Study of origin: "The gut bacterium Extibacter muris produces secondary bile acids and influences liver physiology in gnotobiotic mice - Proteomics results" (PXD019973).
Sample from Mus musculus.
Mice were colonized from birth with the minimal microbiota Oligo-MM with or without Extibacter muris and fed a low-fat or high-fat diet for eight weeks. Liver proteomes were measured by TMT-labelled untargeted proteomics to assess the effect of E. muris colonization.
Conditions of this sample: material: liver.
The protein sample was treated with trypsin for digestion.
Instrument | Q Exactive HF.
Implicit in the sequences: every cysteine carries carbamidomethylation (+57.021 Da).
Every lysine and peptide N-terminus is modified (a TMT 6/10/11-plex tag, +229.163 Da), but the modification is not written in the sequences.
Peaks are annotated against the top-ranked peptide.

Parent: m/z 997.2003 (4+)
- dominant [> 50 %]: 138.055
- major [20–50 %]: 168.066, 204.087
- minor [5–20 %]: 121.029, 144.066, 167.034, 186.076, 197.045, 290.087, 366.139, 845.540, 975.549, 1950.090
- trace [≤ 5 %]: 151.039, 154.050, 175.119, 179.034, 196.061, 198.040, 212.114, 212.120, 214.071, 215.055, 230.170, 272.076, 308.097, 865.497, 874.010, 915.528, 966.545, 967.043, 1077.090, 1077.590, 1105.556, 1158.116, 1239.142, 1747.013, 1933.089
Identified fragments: nothing assigned
Likeliest peptide: no reliable match